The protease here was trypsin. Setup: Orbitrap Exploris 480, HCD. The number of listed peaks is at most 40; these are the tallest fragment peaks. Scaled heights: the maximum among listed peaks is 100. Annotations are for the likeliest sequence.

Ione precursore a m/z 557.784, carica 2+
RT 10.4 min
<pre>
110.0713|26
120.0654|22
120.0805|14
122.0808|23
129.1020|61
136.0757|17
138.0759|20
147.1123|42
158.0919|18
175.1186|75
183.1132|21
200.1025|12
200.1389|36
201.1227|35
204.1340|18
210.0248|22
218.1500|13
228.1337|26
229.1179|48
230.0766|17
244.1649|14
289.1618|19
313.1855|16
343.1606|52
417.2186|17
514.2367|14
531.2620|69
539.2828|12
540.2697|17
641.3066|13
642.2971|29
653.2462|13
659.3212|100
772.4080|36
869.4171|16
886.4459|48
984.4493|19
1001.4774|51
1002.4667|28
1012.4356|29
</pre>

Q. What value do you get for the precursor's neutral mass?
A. 1113.553 Da, which is the difference m/z − 1.00728 multiplied by 2.

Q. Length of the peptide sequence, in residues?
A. 9 amino acid residues.

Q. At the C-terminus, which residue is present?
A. That is arginine (R).

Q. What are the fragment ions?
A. y1-NH3+ 158.0919, y1+ 175.1186, int. NL-CO 200.1389, a2+ 201.1227, int. NL 228.1337, b2+ 229.1179, int. DN 230.0766, y2+ 289.1618, b3+ 343.1606, y3+ 417.2186, y4-NH3+ 514.2367, y4+ 531.2620, y5-NH3+ 642.2971, y5+ 659.3212, y6+ 772.4080, y7-NH3+ 869.4171, y7+ 886.4459, y8-NH3+ 984.4493, y8+ 1001.4774

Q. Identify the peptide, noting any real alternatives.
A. LDNLQNQNR
Reliability: 0.99

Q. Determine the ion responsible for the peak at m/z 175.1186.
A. m/z 175.1186, ion y1+, the last residue (R), charge 1+.

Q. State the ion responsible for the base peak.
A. m/z 659.3212: y5+, the last 5 residues (QNQNR), charge 1+.

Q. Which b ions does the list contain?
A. b2 and b3.